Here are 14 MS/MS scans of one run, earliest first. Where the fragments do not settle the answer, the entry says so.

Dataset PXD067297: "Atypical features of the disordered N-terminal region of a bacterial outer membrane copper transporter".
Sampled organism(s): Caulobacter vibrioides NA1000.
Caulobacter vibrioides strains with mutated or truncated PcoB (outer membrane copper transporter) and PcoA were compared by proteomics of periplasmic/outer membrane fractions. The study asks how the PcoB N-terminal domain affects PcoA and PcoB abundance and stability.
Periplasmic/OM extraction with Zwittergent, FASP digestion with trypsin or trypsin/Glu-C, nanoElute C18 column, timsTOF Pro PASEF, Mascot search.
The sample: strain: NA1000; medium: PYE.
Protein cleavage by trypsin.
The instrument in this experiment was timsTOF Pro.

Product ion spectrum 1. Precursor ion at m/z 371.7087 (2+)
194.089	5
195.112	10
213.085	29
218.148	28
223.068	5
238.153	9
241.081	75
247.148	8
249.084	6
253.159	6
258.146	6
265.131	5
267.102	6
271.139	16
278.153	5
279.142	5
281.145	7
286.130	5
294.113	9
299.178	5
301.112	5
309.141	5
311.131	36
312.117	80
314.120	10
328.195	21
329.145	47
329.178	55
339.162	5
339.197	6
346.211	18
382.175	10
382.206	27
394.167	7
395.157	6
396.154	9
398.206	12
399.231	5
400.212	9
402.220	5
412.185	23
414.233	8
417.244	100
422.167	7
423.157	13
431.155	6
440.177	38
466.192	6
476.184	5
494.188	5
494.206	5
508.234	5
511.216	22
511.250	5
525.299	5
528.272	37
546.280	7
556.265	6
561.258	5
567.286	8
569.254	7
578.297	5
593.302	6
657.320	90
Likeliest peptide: LTE[Dehydrated]AQAK
Certainty: 70%
Runners-up: LT[Dehydrated]EAQAK (prob. 20%)
These differ only in where the modification sits.
Measured neutral mass: 741.403 Da
Annotated peaks for the first candidate:
  218.148 y2
  271.139 AQA internal
  329.178 y3-NH3
  346.211 y3
  382.175 E[Dehydrated]AQA internal
  400.212 y4-NH3
  412.185 TE[Dehydrated]AQ internal
  417.244 y4
  508.234 b5-NH3
  511.250 y5-NH3
  528.272 y5
  578.297 b6-H2O

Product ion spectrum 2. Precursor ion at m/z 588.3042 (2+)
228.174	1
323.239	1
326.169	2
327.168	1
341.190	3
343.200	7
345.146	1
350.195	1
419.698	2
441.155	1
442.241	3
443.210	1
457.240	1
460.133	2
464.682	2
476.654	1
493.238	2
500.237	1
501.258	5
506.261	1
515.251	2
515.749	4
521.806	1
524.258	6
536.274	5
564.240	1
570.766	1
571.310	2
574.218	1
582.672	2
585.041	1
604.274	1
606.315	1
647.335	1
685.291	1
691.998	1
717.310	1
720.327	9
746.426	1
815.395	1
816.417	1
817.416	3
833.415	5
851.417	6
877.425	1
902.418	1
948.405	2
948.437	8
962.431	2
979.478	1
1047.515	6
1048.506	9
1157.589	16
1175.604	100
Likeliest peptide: KVDIDYTH[Carbamidomethyl]K
Certainty: 75%
Runners-up: something else (prob. 25%)
Measured neutral mass: 1174.594 Da
Annotated peaks:
  228.174 b2
  326.169 b3-NH3
  341.190 y2
  343.200 b3
  442.241 y3
  515.251 b8++
  515.749 y8-NH3++
  524.258 y8++
  571.310 b5
  720.327 y5
  815.395 y6-H2O
  817.416 b7-H2O
  833.415 y6
  948.437 y7
  1047.515 y8
  1175.604 precursor

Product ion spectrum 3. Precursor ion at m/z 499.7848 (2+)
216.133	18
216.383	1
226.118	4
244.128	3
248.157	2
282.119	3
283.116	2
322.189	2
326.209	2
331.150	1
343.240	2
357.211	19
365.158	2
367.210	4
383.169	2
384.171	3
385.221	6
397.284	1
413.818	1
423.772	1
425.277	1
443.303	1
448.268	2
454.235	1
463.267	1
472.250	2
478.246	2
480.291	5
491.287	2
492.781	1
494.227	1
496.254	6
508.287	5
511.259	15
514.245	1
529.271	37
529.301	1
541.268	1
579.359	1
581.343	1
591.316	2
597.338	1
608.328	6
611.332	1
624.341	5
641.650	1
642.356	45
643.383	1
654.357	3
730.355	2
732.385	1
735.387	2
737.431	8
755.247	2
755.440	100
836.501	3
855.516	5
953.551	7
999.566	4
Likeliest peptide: [Carbamidomethyl]-SVLIGSHTK
Certainty: 75%
Runners-up: something else (prob. 25%)
Measured neutral mass: 997.555 Da
Annotated peaks:
  216.133 a2
  226.118 b2-H2O
  244.128 b2
  248.157 y2
  282.119 GSH internal
  357.211 b3
  367.210 y3-H2O
  383.169 GSHT internal
  385.221 y3
  454.235 y4-H2O
  472.250 y4
  511.259 y5-H2O
  529.271 y5
  624.341 y6-H2O
  642.356 y6
  737.431 y7-H2O
  755.440 y7
  836.501 y8-H2O

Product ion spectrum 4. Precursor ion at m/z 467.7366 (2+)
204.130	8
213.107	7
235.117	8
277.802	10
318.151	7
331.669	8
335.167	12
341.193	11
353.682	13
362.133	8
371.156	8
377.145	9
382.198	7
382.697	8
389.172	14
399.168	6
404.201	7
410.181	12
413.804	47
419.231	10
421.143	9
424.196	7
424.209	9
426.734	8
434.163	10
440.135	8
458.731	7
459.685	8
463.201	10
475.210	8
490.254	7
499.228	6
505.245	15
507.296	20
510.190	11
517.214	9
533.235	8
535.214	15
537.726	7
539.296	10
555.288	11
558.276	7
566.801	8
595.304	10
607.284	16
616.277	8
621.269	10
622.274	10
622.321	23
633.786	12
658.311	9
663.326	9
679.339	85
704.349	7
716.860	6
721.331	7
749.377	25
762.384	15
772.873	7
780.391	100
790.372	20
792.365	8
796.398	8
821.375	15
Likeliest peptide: GPTGDAW[Trp->Kynurenin]VK
Certainty: 85%
Runners-up: something else (prob. 15%)
PTMs: oxidation to kynurenine on W7 | Elemental formula: C41H63N11O14 | Measured neutral mass: 933.459 Da | Order taken from the database: G1-P2, A6-K9
Annotated peaks:
  371.156 PTGD internal
  377.145 DAW[Trp->Kynurenin] internal
  419.231 y3-NH3
  458.731 precursor-H2O++
  507.296 y4
  622.321 y5
  679.339 y6
  762.384 y7-H2O
  780.391 y7

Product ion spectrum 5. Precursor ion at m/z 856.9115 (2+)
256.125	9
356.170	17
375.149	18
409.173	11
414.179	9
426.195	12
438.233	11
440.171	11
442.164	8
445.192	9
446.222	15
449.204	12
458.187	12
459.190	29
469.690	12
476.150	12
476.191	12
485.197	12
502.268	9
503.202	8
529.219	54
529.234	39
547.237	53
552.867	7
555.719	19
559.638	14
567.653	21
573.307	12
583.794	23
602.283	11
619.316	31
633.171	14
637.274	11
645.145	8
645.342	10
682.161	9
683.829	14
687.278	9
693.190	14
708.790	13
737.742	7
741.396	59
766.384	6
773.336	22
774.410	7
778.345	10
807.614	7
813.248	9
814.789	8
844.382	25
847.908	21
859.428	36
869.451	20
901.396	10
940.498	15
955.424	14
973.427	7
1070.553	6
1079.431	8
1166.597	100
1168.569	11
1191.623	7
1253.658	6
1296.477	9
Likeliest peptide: [Carbamidomethyl]-TDTTAPEAGAPAAAAGGAR
Certainty: 75%
Runners-up: something else (prob. 25%)
Measured neutral mass: 1711.808 Da
Annotated peaks:
  375.149 b3
  426.195 PEAGA internal
  458.187 b4-H2O
  476.191 b4
  502.268 y6
  529.219 b5-H2O
  547.237 b5
  573.307 y7
  583.794 y14++
  619.316 y15++
  741.396 y9
  773.336 b7
  844.382 b8
  847.908 precursor-H2O++
  869.451 y11
  901.396 b9
  940.498 y12
  1166.597 y14

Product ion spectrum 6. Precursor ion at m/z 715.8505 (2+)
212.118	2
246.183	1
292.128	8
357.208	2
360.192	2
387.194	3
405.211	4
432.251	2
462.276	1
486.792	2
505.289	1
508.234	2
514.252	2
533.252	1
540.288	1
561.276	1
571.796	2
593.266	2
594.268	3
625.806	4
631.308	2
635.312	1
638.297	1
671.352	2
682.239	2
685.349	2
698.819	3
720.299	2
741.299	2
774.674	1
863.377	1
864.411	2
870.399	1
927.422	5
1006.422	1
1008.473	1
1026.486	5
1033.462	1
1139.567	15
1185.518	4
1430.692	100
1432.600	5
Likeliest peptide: YQIVGDH[Carbamidomethyl]EADVK
Certainty: 65%
Runners-up: something else (prob. 35%)
Measured neutral mass: 1429.686 Da
Annotated peaks:
  246.183 y2
  292.128 b2
  405.211 b3
  432.251 y4
  561.276 y10-H2O++
  593.266 b10++
  625.806 y11-NH3++
  870.399 b7
  927.422 y8
  1008.473 y9-H2O
  1026.486 y9
  1139.567 y10
  1185.518 b10
  1430.692 precursor

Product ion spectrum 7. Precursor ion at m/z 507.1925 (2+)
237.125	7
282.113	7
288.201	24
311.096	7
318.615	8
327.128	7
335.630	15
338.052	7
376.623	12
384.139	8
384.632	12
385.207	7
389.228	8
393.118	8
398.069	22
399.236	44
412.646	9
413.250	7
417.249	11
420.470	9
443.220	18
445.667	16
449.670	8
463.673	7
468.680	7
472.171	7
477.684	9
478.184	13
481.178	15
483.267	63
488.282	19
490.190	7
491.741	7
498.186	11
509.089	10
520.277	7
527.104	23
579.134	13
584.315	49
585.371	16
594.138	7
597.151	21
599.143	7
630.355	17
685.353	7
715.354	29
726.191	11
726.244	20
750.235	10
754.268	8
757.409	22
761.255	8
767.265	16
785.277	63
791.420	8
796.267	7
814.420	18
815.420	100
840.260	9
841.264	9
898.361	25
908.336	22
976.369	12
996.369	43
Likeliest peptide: DLDEAELR with an iron(III) ion in place of three protons (+52.911 Da); the site is not settled
Certainty: 90%
Measured neutral mass: 1012.370 Da
Annotated peaks:
  288.201 y2
  384.139 y6-H2O++
  384.632 y6-NH3++
  399.236 y3-H2O
  417.249 y3
  443.220 EAEL internal
  449.670 y7++
  488.282 y4
  498.186 precursor-H2O++
  579.134 b5-H2O
  597.151 b5
  726.191 b6
  767.265 y6-H2O
  785.277 y6
  898.361 y7

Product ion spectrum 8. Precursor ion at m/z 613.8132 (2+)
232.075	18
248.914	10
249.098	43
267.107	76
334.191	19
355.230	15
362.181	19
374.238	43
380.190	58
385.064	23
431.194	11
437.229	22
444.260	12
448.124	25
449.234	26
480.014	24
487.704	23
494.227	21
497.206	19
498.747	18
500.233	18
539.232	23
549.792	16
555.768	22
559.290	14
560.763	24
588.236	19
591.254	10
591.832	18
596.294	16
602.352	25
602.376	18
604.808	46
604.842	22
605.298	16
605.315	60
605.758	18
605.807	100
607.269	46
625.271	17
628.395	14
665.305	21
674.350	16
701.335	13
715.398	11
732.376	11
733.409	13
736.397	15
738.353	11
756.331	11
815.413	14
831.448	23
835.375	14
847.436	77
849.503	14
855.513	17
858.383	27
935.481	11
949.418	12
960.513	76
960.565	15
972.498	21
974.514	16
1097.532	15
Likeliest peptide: EHLNMLN[Deamidated]NLK
Certainty: 98%
PTMs: deamidation on N7 | Elemental formula: C52H87N15O17S | Measured neutral mass: 1225.612 Da | Order taken from the database: E1-H2, N8-K10
Annotated peaks:
  249.098 b2-H2O
  267.107 b2
  362.181 b3-H2O
  374.238 y3
  380.190 b3
  494.227 b4
  602.352 y5
  604.808 precursor-H2O++
  605.298 precursor-NH3++
  605.315 precursor-H2O++ M+1
  607.269 b5-H2O
  625.271 b5
  738.353 b6
  835.375 b7-H2O
  847.436 y7
  949.418 b8-H2O
  960.513 y8

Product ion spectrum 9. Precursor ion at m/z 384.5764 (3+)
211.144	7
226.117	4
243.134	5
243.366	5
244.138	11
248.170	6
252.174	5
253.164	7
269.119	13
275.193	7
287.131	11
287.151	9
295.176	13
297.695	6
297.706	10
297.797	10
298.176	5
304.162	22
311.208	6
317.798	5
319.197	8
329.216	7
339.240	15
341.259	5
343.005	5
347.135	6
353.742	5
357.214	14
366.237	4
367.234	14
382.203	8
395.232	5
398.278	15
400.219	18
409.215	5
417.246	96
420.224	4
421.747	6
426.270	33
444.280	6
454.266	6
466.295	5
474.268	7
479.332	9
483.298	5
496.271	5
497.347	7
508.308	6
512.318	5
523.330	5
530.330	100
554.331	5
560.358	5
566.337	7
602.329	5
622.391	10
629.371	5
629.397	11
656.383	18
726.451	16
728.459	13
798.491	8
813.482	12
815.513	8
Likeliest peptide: PLKSPVILER
Certainty: 99%
PTMs: none | Elemental formula: C53H94N14O14 | Measured neutral mass: 1150.707 Da | Order taken from the database: P1-L2, E9-R10
Annotated peaks:
  211.144 b2
  243.134 LE internal
  253.164 b5-H2O++
  287.131 y2-NH3
  304.162 y2
  311.208 LKS-H2O internal
  329.216 LKS internal
  339.240 b3
  398.278 a4
  400.219 y3-NH3
  417.246 y3
  426.270 b4
  512.318 y4-H2O
  523.330 b5
  530.330 y4
  622.391 b6
  629.397 y5
  726.451 y6
  813.482 y7

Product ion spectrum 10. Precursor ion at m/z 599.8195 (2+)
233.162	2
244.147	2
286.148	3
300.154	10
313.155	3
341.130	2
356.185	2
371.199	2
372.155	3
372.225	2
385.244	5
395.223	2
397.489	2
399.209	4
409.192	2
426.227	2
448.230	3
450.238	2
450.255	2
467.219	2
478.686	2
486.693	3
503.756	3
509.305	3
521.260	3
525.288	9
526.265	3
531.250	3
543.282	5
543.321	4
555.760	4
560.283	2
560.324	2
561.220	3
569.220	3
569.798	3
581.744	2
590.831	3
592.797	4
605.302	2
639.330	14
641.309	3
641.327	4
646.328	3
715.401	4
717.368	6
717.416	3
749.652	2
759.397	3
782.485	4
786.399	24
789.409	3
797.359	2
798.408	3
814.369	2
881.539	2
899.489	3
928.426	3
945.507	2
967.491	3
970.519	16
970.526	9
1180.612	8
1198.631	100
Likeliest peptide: LDALFNVH[Carbamidomethyl]GR
Certainty: 75%
Runners-up: something else (prob. 25%)
Measured neutral mass: 1197.624 Da
Annotated peaks:
  300.154 b3
  395.223 b4-H2O
  409.192 y3-NH3
  426.227 y3
  450.238 y7++
  503.756 b9-H2O++
  525.288 y4
  543.282 y9++
  639.330 y5
  786.399 y6
  899.489 y7
  967.491 b8
  970.519 y8
  1198.631 precursor

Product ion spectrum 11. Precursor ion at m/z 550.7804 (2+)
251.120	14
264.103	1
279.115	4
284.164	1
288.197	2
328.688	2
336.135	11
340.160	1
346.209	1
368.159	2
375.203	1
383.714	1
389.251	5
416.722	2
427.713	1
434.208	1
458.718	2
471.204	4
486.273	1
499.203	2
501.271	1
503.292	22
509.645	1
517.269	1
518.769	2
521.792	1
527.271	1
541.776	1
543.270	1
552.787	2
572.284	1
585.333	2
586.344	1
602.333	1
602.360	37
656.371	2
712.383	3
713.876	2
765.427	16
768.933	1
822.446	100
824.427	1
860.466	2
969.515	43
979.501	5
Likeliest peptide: MFGYVNTLR
Certainty: 99%
PTMs: none | Elemental formula: C50H77N13O13S | Measured neutral mass: 1099.546 Da | Order taken from the database: T7-R9
Annotated peaks:
  251.120 a2
  279.115 b2
  336.135 b3
  368.159 FGY internal
  389.251 y3
  471.204 a4
  486.273 y4-NH3
  499.203 b4
  503.292 y4
  541.776 precursor-H2O++
  585.333 y5-NH3
  602.360 y5
  765.427 y6
  822.446 y7
  969.515 y8

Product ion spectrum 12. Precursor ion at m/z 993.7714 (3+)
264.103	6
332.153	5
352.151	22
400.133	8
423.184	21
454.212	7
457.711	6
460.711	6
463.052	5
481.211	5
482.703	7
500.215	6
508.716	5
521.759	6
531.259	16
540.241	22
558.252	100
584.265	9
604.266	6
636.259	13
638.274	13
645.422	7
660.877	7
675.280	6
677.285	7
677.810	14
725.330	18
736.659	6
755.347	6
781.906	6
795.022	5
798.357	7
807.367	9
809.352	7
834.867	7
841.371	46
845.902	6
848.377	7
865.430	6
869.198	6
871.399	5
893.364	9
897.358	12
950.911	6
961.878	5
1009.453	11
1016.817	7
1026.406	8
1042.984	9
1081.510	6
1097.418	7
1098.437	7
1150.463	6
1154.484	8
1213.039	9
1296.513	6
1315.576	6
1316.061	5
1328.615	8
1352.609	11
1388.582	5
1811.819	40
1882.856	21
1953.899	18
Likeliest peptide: GSTGPASPDAPAASANPYAGAAAEGDSTGGAFDA
Certainty: 90%
PTMs: none | Elemental formula: C124H183N35O51 | Measured neutral mass: 2978.292 Da | Order taken from the database: G1-S7, P8-A10, P11-A12, A13-N16, P17-A19, G20-A21, G25-S27, T28-G30, F32-A34
Annotated peaks:
  352.151 y3
  423.184 y4
  531.259 PYAGAA internal
  540.241 b7-H2O
  558.252 b7
  638.274 y7
  841.371 b10
  897.358 y10
  1009.453 b12
  1026.406 y11
  1097.418 y12
  1150.463 y13-H2O
  1296.513 y15
  1352.609 b16
  1811.819 b21
  1882.856 b22
  1953.899 b23

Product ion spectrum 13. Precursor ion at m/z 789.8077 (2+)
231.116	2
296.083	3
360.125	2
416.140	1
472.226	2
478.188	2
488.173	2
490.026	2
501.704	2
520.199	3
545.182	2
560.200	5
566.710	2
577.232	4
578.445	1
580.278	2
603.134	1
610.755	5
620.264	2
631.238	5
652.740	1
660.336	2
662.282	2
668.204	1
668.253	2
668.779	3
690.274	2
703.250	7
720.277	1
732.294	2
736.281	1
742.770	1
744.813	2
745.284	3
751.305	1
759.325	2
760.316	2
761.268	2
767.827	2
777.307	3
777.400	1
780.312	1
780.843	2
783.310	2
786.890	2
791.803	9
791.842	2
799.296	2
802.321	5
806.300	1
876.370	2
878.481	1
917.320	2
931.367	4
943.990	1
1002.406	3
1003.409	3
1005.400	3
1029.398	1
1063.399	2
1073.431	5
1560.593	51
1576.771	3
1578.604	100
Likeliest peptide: unassigned
Measured neutral mass: 1577.601 Da

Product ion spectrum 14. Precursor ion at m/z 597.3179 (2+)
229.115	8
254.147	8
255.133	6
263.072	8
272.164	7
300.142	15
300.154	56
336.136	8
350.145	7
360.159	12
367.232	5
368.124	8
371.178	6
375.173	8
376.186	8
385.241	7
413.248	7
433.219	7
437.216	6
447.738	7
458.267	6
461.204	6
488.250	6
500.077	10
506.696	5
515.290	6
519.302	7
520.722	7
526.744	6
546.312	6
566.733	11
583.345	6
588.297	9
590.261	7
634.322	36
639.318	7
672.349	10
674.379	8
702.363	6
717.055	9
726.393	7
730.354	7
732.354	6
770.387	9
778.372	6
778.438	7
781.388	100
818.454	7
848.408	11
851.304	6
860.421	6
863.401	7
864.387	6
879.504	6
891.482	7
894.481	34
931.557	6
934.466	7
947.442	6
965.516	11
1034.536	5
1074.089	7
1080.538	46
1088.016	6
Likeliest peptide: LN[Deamidated]ALFDAVMAK
Certainty: 99%
PTMs: deamidation on N2 | Elemental formula: C54H88N12O16S | Measured neutral mass: 1192.621 Da | Order taken from the database: A7-K11
Annotated peaks:
  229.115 b2
  272.164 a3
  300.154 b3
  376.186 LFD internal
  447.738 y8++
  519.302 y5
  634.322 y6
  781.388 y7
  894.481 y8
  965.516 y9
  1080.538 y10